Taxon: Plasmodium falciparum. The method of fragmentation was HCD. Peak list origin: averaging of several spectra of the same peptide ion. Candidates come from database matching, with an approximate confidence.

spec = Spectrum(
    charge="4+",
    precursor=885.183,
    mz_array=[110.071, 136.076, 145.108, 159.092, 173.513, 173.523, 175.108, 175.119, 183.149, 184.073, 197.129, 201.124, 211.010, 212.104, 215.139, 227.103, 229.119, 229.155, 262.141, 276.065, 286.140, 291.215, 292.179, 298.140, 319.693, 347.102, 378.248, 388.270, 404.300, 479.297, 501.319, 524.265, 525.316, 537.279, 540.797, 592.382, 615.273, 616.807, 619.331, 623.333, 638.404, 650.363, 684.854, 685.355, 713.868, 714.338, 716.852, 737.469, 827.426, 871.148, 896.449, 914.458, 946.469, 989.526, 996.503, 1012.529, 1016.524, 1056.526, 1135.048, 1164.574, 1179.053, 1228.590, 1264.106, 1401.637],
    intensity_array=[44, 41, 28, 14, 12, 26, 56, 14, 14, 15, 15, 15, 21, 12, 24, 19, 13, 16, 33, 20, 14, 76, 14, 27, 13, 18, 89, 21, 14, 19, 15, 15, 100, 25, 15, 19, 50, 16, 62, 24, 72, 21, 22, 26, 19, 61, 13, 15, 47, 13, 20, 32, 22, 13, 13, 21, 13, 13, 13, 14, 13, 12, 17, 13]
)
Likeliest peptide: (itraq4)-FYC(cam)VLSPEASEDDLNRLDSVAC(cam)DVLFSK(itraq4) [90%]
PTMs: an iTRAQ 4-plex tag on the N-terminus, carbamidomethylation on C3, carbamidomethylation on C22 and an iTRAQ 4-plex tag on K28
Elemental formula: C149[13C]6H241N37[15N]2O51S2
Intensity explained: 49%
Backbone bonds with an ion: 12 of 27
Peak labels: 525.316 [y3+], 378.248 [y2+], 291.215 [y1+], 638.404 [y4+], 714.338 [b4+], 615.273 [b3+], 827.426 [b5+], 136.076 [imm. Y], 914.458 [b6+], 145.108 [tag ion], 298.140 [int. PEA], 1012.529 [y7+], 896.449 [b6-H2O+], 276.065 [int. C(cam)D], 227.103 [int. PE], 347.102 [int. AC(cam)D], 1264.106 [y21++], 737.469 [y5+], 201.124 [int. LS], 292.179 [b1+], 229.119 [int. DL]